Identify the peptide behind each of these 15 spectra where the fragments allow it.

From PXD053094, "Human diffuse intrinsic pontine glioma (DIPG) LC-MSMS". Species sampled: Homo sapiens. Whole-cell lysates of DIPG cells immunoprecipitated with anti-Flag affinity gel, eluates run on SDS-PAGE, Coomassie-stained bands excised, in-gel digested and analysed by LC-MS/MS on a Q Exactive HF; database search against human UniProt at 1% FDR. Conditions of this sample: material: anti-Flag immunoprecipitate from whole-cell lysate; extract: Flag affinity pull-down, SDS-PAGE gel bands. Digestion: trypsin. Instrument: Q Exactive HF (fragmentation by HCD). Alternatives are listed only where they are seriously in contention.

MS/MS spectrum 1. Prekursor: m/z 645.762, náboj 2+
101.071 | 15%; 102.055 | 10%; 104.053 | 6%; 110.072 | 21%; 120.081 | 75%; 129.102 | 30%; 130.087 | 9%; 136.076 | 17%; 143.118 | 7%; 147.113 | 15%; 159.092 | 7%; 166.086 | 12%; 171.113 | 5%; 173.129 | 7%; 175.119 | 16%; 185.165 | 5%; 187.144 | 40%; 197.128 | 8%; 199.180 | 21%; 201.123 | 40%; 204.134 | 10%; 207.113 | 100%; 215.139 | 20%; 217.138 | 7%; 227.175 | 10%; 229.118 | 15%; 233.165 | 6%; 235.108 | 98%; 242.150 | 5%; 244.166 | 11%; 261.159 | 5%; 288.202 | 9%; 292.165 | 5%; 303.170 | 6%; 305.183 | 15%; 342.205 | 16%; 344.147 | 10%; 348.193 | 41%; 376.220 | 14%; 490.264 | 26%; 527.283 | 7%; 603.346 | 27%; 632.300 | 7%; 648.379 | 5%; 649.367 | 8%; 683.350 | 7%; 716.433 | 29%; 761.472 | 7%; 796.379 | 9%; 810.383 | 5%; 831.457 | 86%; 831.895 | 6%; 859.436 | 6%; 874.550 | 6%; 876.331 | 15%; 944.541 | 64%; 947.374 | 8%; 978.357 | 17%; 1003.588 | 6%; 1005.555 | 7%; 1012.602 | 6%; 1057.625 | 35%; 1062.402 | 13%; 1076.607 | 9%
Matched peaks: 120.081 imm. F | 166.086 y1 | 201.123 a2 | 229.118 b2 | 344.147 b3 | 876.331 y7 | 947.374 y8 | 978.357 b9 | 1062.402 y9
Shortlist:
1. DLDAPDDVDFF, carrying a sodium ion in place of a proton (+21.982 Da) at an undetermined site: weak, 55%

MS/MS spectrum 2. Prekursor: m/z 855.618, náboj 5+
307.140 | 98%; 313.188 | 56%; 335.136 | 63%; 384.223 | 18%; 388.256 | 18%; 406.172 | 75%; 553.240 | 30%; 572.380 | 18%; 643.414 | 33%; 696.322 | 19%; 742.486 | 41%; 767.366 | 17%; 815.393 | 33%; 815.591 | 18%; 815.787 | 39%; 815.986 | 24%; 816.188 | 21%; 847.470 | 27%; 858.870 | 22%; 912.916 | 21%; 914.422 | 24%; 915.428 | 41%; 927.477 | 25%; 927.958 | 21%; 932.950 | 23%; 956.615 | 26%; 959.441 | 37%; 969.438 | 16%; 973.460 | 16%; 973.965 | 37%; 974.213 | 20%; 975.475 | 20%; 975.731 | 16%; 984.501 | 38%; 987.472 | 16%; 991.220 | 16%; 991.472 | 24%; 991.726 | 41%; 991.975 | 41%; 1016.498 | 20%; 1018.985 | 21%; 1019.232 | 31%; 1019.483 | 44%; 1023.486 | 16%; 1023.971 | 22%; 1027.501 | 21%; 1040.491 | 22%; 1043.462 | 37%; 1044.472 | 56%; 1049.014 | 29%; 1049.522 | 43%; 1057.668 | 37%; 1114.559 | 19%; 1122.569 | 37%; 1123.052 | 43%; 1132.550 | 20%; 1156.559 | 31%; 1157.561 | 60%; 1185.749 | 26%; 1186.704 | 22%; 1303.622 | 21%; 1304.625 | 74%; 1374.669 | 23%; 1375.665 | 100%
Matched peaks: none
Shortlist: not identified

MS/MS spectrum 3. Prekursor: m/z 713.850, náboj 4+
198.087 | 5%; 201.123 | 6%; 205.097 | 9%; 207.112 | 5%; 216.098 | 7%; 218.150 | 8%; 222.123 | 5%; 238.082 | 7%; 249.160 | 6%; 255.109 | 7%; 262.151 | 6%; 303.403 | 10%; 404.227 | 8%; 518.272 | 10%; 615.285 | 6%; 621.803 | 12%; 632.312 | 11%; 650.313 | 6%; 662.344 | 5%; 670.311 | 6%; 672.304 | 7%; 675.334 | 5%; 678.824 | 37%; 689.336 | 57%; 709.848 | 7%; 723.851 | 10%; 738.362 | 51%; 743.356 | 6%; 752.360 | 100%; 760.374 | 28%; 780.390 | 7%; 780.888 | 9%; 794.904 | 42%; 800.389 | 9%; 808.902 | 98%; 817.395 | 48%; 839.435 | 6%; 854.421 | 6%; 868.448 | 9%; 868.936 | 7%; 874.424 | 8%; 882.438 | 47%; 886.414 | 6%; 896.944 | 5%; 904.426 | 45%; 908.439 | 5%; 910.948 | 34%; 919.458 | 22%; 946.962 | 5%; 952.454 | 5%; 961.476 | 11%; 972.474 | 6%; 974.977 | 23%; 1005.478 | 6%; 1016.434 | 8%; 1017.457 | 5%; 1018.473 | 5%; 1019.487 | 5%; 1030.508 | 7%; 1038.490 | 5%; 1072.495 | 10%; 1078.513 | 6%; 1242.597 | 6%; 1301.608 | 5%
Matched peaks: none
Shortlist: unidentified

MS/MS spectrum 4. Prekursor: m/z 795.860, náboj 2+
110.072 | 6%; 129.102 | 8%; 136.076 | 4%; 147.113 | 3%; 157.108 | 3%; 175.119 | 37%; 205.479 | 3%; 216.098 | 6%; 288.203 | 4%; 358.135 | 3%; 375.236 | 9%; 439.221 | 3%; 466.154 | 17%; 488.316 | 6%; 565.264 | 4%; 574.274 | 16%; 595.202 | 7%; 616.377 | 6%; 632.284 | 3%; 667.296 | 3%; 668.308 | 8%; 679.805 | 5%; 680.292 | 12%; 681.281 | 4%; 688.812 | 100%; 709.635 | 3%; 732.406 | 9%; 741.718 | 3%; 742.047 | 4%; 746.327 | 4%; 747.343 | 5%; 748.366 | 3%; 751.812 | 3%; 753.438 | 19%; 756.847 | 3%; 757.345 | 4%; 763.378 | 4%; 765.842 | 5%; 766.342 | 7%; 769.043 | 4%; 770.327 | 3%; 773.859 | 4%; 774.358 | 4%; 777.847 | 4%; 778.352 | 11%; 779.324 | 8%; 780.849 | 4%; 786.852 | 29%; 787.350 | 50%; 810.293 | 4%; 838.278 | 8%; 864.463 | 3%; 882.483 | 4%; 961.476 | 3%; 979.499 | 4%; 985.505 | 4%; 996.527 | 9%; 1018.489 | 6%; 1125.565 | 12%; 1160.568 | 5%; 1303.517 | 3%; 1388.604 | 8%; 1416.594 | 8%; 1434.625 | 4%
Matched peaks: 110.072 imm. H | 157.108 y1-H2O | 175.119 y1 | 288.203 y2 | 375.236 y3 | 466.154 b4 | 488.316 y4 | 595.202 b5 | 616.377 y5 | 679.805 y11-H2O^2+ | 680.292 y11-NH3^2+ | 688.812 y11^2+ | 746.327 y12^2+ | 753.438 y6 | 786.852 parent-H2O^2+ | 787.350 parent-NH3^2+ | 810.293 a7 | 838.278 b7 | 864.463 y7-H2O | 882.483 y7 | 979.499 y8-NH3 | 996.527 y8 | 1125.565 y9 | 1303.517 b11 | 1388.604 a12 | 1416.594 b12
Shortlist:
1. VDNDENEHQLSLR, carrying a sodium ion in place of a proton (+21.982 Da) at an undetermined site: strong, 90%

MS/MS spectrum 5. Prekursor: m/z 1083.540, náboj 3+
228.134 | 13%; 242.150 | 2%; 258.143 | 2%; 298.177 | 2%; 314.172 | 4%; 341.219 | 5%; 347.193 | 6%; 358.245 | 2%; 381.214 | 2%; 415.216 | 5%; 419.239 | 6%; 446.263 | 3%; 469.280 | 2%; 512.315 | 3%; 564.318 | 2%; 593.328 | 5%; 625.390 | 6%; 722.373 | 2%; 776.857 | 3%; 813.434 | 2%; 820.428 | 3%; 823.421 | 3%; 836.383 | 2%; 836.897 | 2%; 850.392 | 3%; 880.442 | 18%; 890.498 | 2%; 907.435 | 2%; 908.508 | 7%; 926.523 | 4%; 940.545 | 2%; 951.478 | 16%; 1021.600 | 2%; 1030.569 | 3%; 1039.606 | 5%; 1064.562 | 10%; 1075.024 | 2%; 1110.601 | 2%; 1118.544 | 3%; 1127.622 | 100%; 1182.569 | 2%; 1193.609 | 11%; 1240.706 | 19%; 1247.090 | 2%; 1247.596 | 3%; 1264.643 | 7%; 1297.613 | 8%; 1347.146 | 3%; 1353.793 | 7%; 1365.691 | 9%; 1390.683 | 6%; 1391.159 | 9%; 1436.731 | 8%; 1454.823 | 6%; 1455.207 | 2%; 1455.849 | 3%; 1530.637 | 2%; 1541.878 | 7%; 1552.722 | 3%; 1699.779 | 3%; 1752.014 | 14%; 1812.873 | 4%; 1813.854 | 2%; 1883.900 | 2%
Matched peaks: 228.134 b2 | 242.150 internal-LAG | 258.143 y2-H2O | 314.172 internal-AEL | 341.219 b3 | 347.193 y3 | 415.216 internal-TAEL | 446.263 y4 | 469.280 b4 | 593.328 y5 | 722.373 y6 | 823.421 y7 | 880.442 y8 | 951.478 y9 | 1064.562 y10 | 1075.024 y20^2+ | 1118.544 y21^2+ | 1182.569 y22^2+ | 1193.609 y11 | 1247.090 y23^2+ | 1247.596 y23^2+ M+1 | 1264.643 y12 | 1297.613 y24^2+ | 1347.146 y25^2+ | 1365.691 y13 | 1436.731 y14 | 1552.722 b14 | 1699.779 b15 | 1812.873 b16 | 1883.900 b17
Shortlist:
1. LNLQSVTEQSSLDDFLATAELAGTEFVAEK and a sodium ion in place of a proton (+21.982 Da), position not fixed by the fragments: strong, 90%

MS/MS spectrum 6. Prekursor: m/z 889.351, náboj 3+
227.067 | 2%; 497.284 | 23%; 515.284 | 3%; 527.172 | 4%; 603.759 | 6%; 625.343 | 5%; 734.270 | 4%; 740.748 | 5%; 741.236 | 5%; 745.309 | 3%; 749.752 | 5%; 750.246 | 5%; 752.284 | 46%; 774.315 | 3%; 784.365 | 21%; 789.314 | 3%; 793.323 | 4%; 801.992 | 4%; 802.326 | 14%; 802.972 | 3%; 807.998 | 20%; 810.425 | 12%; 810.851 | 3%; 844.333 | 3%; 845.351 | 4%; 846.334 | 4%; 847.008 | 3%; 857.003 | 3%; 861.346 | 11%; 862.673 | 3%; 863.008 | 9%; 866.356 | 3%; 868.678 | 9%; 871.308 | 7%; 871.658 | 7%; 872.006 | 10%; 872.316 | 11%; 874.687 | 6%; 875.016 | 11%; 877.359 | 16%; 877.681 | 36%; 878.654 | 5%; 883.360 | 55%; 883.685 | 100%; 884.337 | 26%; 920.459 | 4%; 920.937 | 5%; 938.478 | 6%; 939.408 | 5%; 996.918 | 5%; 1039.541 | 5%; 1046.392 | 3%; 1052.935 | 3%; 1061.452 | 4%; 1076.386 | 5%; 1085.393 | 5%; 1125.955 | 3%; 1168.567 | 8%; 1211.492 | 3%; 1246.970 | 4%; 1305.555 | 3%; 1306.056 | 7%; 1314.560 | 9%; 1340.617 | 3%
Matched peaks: 227.067 b2-H2O | 497.284 y4 | 527.172 b5-H2O | 625.343 y5 | 740.748 b13-H2O^2+ | 741.236 b13-NH3^2+ | 745.309 y13-NH3^2+ | 749.752 b13^2+ | 802.326 y14-NH3^2+ | 807.998 y21^3+ | 810.425 y7 | 810.851 y14^2+ | 866.356 y15-H2O^2+ | 883.360 parent-H2O^3+ | 883.685 parent-NH3^3+ | 938.478 y8 | 939.408 y16^2+ | 996.918 y17^2+ | 1039.541 y9 | 1046.392 b9 | 1052.935 y18-NH3^2+ | 1061.452 y18^2+ | 1076.386 b19-H2O^2+ | 1085.393 b19^2+ | 1125.955 y19^2+ | 1168.567 y10 | 1211.492 y21^2+
Shortlist:
1. EDGNEEDKENQGDETQGQQPPQR + a calcium ion in place of two protons (+37.947 Da) (site open): strong, 90%

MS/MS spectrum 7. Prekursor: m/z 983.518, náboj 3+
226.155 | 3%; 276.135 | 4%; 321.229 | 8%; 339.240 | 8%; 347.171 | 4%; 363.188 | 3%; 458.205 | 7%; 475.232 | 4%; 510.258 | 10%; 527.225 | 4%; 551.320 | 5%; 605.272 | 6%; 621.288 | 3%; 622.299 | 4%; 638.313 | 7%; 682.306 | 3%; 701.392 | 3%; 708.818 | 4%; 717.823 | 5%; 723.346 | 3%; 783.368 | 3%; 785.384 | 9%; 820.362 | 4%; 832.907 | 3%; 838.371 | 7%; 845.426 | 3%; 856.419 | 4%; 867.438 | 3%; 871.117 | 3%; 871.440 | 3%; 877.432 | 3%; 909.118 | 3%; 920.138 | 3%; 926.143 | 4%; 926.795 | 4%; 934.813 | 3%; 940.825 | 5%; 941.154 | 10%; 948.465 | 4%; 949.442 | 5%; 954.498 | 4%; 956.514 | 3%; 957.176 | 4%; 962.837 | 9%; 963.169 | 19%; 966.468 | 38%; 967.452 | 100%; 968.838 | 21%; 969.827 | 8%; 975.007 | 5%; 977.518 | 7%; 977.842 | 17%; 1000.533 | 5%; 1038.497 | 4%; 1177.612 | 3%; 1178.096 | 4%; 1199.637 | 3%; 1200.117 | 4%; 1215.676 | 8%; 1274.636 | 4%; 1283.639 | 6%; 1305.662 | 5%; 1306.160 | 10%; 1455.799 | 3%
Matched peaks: 226.155 b2 | 321.229 b3-H2O | 339.240 b3 | 551.320 b5 | 701.392 y6 | 867.438 y15^2+ | 940.825 y25^3+ | 941.154 y25^3+ M+1 | 975.007 b17^2+ | 977.518 parent-H2O^3+ | 977.842 parent-NH3^3+ | 1000.533 y9 | 1199.637 y21^2+ | 1215.676 b11 | 1305.662 y23^2+ | 1306.160 y23^2+ M+1
Shortlist:
1. KPLPDHVSIVEPKDEILPTTPISEQK with a potassium ion in place of a proton (+37.956 Da) (unlocalised): very weak, 35%

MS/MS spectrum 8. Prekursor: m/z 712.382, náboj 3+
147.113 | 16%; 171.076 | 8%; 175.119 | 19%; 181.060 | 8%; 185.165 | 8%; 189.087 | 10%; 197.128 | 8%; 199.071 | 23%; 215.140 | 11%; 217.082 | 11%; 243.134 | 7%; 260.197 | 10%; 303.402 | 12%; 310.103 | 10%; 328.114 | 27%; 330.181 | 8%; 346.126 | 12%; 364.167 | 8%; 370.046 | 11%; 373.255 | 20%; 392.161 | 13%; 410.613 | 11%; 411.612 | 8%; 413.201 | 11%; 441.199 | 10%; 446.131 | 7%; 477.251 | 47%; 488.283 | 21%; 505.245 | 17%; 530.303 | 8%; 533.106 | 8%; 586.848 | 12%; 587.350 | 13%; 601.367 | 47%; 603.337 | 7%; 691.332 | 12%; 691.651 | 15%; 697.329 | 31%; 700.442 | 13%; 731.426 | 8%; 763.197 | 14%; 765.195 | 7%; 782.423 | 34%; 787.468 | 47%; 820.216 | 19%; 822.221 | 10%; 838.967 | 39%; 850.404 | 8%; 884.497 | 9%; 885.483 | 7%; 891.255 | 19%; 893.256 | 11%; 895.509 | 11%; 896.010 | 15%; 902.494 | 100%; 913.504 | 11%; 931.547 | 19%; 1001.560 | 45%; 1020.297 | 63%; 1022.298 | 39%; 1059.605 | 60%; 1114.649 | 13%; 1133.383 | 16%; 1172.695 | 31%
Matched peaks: 147.113 y1 | 189.087 a2 | 199.071 b2-H2O | 217.082 b2 | 260.197 y2 | 328.114 b3-H2O | 346.126 b3 | 392.161 internal-D(-18.01)FF | 441.199 b4-H2O | 505.245 internal-ID(-18.01)FF | 530.303 y10^2+ | 586.848 y11^2+ | 587.350 y11^2+ M+1 | 603.337 y5 | 731.426 y6 | 782.423 y14^2+ | 838.967 y15^2+ | 895.509 y16^2+ | 896.010 y16^2+ M+1 | 931.547 y8 | 1059.605 y10 | 1172.695 y11
Shortlist:
1. ESEIID(-18.01)FFLGASLKDEVLK: strong, 85%

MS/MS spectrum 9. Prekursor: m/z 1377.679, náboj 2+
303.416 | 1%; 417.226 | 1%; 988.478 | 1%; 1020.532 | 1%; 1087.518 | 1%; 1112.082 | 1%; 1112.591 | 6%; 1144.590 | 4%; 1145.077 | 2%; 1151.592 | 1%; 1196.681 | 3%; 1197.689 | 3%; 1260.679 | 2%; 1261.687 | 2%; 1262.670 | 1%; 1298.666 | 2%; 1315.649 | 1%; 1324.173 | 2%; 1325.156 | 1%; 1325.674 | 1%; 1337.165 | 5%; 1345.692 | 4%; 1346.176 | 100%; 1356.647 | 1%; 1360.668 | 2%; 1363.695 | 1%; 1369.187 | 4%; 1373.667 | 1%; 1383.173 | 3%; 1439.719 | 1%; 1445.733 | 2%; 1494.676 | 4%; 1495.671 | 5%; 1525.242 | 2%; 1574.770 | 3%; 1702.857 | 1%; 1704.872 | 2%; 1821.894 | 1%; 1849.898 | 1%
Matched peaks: 988.478 y9-NH3 | 1196.681 y12-CH4SO | 1197.689 y12-CH4SO M+1 | 1260.679 y12 | 1261.687 y12 M+1 | 1494.676 b13 | 1495.671 b13 M+1
Shortlist:
1. HSQDLAFLSMLNDIAAVPATAM(+15.99)PFR with a sodium ion in place of a proton (+21.982 Da); the site is not settled: very weak, 35%

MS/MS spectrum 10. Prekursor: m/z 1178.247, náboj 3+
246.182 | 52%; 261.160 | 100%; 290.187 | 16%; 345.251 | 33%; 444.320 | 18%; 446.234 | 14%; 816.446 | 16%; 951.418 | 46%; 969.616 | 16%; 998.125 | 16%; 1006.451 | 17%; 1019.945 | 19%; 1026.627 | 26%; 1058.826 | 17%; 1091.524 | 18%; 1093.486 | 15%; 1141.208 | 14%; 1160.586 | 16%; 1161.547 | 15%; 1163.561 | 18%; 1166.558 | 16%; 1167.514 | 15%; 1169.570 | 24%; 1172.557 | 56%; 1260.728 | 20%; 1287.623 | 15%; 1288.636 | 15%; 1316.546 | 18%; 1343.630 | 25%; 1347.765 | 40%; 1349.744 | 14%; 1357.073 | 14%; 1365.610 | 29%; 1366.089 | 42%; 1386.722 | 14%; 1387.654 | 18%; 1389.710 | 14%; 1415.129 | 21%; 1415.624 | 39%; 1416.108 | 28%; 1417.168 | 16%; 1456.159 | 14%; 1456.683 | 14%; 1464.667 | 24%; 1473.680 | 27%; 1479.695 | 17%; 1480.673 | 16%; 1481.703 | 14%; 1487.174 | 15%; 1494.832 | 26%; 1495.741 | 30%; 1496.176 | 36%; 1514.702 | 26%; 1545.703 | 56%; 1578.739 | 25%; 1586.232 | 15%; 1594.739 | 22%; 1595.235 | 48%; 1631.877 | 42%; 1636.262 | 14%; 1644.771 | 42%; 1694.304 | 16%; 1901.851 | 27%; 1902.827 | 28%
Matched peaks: 246.182 y2 | 261.160 b2 | 345.251 y3 | 444.320 y4 | 816.446 y15^2+ | 969.616 y9 | 1019.945 b18^2+ | 1026.627 y10 | 1091.524 y30^3+ | 1093.486 b19^2+ | 1172.557 parent-NH3^3+ | 1260.728 y12 | 1347.765 y13 | 1387.654 b25^2+ | 1464.667 y26-H2O^2+ | 1473.680 y26^2+ | 1487.174 b27-NH3^2+ | 1494.832 y14 | 1578.739 y29-NH3^2+ | 1586.232 b29-NH3^2+ | 1594.739 b29^2+ | 1595.235 b29^2+ M+1 | 1631.877 y15 | 1901.851 b17
Shortlist:
1. LFVGGLNFNTDEQALEDHFSSFGPISEVVVVK with a potassium ion in place of a proton (+37.956 Da); the site is not settled: weak, 40%

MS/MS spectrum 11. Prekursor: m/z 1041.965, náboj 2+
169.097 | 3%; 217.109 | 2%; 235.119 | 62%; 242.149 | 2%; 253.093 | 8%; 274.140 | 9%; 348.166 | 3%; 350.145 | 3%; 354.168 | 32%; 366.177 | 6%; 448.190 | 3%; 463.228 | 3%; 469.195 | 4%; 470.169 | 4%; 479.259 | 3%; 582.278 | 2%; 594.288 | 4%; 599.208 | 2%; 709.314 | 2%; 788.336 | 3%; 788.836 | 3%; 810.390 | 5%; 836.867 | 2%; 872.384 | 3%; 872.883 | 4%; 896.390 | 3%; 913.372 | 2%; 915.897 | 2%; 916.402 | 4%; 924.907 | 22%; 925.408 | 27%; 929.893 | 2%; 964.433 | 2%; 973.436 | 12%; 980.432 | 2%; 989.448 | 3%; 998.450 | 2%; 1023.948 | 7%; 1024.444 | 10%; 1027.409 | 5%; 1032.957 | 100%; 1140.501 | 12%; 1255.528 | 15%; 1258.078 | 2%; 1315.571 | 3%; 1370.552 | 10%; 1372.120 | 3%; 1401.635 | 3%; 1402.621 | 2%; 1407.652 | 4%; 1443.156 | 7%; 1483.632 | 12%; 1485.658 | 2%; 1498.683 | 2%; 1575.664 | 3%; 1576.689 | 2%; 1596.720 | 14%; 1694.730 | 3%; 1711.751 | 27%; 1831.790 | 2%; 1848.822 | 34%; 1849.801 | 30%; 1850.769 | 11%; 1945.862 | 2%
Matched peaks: 169.097 internal-PA | 217.109 b2-H2O | 235.119 b2 | 253.093 internal-HD | 274.140 y3 | 350.145 internal-PHD | 354.168 b3-H2O | 366.177 internal-HDI | 448.190 y4 | 463.228 internal-PHDI | 469.195 b4-H2O | 479.259 internal-HDII | 582.278 b5-H2O | 599.208 y5 | 810.390 b7-H2O | 896.390 b16-H2O^2+ | 913.372 y9 | 915.897 y17-H2O^2+ | 916.402 y17-NH3^2+ | 924.907 y17^2+ | 925.408 y17^2+ M+1 | 964.433 y18-H2O^2+ | 973.436 y18^2+ | 980.432 b18-H2O^2+ | 989.448 b18^2+ | 1027.409 y10 | 1032.957 parent-H2O^2+ | 1140.501 y11 | 1255.528 y12 | 1370.552 y13 | 1483.632 y14 | 1596.720 y15 | 1694.730 y16-NH3 | 1711.751 y16 | 1831.790 y17-NH3 | 1848.822 y17 | 1945.862 y18
Shortlist:
1. HPHDIIDDINSGAVEC(+71.04)PAS, carrying a sodium ion in place of a proton (+21.982 Da) at an undetermined site: strong, 90%

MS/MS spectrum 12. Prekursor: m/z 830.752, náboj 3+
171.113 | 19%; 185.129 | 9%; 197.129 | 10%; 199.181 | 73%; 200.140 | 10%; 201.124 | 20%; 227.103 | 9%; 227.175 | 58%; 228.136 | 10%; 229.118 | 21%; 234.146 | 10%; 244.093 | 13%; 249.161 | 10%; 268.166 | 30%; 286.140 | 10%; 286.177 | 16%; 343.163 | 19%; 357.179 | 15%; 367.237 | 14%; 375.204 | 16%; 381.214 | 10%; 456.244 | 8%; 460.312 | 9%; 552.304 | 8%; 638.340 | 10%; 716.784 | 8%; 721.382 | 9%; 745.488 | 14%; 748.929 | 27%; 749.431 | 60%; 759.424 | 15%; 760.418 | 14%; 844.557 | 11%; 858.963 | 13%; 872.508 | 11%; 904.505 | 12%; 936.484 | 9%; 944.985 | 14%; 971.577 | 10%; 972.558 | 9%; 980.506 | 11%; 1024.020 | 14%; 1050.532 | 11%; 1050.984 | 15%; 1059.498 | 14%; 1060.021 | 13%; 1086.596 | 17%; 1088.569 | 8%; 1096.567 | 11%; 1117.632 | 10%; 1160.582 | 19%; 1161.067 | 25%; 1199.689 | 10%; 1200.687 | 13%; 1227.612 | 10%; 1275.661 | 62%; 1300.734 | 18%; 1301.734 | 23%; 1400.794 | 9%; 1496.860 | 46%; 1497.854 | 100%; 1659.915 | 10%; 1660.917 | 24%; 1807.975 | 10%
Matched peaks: 171.113 b2 | 460.312 y4 | 745.488 y7 | 748.929 y14^2+ | 844.557 y8 | 858.963 y16^2+ | 936.484 y18-NH3^2+ | 944.985 y18^2+ | 980.506 y19^2+ | 1024.020 y20^2+ | 1050.532 y21-H2O^2+ | 1160.582 y23^2+ | 1496.860 y14
Shortlist:
1. AVSDASAGDYGSAIETLVTAISLIK and a potassium ion in place of a proton (+37.956 Da), position not fixed by the fragments: weak, 40%

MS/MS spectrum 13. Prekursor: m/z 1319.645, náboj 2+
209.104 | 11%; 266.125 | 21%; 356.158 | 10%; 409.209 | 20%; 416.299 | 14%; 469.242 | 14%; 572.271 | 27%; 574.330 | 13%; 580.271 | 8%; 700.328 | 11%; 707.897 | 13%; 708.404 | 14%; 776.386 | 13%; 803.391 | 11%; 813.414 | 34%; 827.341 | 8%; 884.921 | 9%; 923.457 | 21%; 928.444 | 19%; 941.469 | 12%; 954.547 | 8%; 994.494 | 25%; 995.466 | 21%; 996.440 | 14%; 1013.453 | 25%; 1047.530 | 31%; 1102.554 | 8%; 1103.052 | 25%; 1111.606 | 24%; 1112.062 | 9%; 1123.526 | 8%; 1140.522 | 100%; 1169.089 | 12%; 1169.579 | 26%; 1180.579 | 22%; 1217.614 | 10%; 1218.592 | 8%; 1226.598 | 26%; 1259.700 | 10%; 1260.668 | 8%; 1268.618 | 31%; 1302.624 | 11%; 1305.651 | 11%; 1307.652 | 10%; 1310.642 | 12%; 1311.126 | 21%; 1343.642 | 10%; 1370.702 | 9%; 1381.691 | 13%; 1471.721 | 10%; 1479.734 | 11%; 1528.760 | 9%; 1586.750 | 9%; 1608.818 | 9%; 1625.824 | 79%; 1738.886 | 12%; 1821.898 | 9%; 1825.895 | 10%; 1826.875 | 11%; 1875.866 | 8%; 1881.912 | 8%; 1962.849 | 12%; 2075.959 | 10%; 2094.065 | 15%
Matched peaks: 356.158 internal-PSGN | 409.209 y3 | 469.242 internal-PSGNL | 572.271 y4 | 700.328 y5 | 813.414 y6 | 928.444 y7 | 996.440 b10-NH3 | 1013.453 b10 | 1047.530 y18^2+ | 1103.052 y19-H2O^2+ | 1112.062 y19^2+ | 1140.522 y9 | 1169.579 y20^2+ | 1180.579 b21-NH3^2+ | 1226.598 y21^2+ | 1268.618 y10 | 1310.642 parent-H2O^2+ | 1311.126 parent-NH3^2+ | 1381.691 y11 | 1528.760 y12 | 1608.818 y13-NH3 | 1625.824 y13 | 1738.886 y14 | 1825.895 b17 | 2094.065 y18
Shortlist:
1. SVNDQ(+0.98)PSGNLPFLKPDDIQYFDK: weak, 55%
2. SVN(+0.98)DQPSGNLPFLKPDDIQYFDK: weak, 45%

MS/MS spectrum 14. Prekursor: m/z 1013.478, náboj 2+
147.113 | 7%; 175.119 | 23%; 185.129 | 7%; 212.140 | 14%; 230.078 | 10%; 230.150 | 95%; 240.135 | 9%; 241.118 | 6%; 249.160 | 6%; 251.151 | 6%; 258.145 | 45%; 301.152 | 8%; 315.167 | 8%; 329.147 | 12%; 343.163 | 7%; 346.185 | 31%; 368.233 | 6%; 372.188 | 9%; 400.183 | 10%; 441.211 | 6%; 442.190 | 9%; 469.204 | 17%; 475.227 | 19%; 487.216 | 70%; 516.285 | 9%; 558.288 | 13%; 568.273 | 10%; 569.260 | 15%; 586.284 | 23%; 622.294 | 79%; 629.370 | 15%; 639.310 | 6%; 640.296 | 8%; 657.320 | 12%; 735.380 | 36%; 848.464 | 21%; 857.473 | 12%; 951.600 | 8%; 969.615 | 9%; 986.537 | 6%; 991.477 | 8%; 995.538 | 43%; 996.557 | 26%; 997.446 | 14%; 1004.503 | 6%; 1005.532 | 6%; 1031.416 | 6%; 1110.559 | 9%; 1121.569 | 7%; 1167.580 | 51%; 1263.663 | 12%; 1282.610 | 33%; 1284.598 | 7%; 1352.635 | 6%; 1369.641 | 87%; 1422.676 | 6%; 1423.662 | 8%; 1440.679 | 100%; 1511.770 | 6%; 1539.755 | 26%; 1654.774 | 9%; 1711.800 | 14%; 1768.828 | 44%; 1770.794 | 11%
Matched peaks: 175.119 y1 | 230.078 internal-GGD | 230.150 a2 | 240.135 b2-H2O | 258.145 b2 | 315.167 b3 | 329.147 internal-GGDV | 343.163 internal-LGGD | 346.185 y3 | 372.188 b4 | 469.204 b5-H2O | 475.227 y4 | 487.216 b5 | 558.288 a6 | 568.273 b6-H2O | 586.284 b6 | 622.294 y5 | 639.310 b7-H2O | 657.320 b7 | 735.380 y6 | 848.464 y7 | 995.538 y8 | 1110.559 y9 | 1167.580 y10 | 1282.610 y11 | 1369.641 y12 | 1422.676 y13-H2O | 1423.662 y13-NH3 | 1440.679 y13 | 1539.755 y14 | 1654.774 y15 | 1711.800 y16 | 1768.828 y17
Shortlist:
1. (+57.02)-SLGGDVASDGDFLIFEGNR: very weak, 25%

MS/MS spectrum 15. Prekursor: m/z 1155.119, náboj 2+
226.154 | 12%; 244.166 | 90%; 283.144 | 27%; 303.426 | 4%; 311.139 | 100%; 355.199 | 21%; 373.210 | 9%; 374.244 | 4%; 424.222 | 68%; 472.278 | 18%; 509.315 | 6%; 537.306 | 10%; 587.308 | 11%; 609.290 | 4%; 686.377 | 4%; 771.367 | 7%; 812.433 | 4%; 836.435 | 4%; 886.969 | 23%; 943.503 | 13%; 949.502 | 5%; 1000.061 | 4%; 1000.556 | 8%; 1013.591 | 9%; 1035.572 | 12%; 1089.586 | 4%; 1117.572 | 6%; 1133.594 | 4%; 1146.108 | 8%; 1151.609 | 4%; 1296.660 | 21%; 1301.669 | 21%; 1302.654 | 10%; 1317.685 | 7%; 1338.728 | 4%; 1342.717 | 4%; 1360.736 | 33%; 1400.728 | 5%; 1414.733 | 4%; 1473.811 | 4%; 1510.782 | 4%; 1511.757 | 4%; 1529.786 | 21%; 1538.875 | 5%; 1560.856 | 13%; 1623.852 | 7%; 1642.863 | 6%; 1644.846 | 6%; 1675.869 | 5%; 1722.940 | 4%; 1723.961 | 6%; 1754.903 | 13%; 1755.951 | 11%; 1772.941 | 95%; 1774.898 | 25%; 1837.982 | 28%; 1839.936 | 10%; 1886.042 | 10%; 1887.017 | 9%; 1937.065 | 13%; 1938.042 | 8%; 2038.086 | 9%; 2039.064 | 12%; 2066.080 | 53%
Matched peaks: 226.154 y2-H2O | 244.166 y2 | 283.144 a2 | 311.139 b2 | 355.199 y3-H2O | 373.210 y3 | 374.244 internal-FIL | 424.222 b3 | 472.278 y4 | 509.315 a4 | 537.306 b4 | 587.308 y5 | 686.377 y6 | 836.435 b7 | 886.969 y16^2+ | 943.503 y17^2+ | 949.502 b8 | 1000.061 y18^2+ | 1000.556 y18^2+ M+1 | 1013.591 y9 | 1146.108 parent-H2O^2+ | 1296.660 b11 | 1342.717 y12-H2O | 1360.736 y12 | 1473.811 y13 | 1510.782 b13 | 1560.856 y14 | 1623.852 b14 | 1675.869 y15 | 1722.940 b15 | 1754.903 y16-H2O | 1772.941 y16 | 1837.982 b16 | 1886.042 y17 | 1937.065 b17 | 2038.086 a18 | 2066.080 b18
Shortlist:
1. YFILPDSLPLDTLLVDVEPK and a sodium ion in place of a proton (+21.982 Da), position not fixed by the fragments: strong, 90%